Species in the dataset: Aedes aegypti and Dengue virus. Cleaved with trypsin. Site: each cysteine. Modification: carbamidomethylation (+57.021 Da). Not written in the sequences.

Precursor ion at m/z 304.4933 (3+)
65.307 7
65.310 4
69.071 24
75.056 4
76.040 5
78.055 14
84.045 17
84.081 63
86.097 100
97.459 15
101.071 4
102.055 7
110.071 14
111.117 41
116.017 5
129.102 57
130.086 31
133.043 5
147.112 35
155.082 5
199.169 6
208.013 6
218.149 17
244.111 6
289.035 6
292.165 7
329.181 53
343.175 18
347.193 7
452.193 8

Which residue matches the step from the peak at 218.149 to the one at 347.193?
The step is 129.044; glutamate (E) has residue mass 129.043 and matches it.

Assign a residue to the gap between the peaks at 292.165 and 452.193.
Here the gap is 160.028, a match for cysteine (C) with carbamidomethylation with its residue mass of 160.031.

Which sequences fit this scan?
KYCIEAK [99%]

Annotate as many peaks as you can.
84.045: imm E-18 | 84.081: imm K-17 | 86.097: imm L/I | 102.055: imm E | 129.102: y1-18 | 130.086: y1-17 | 133.043: imm C(cam) | 147.112: y1 | 218.149: y2 | 292.165: b2 | 329.181: y3-18 | 347.193: y3 | 452.193: b3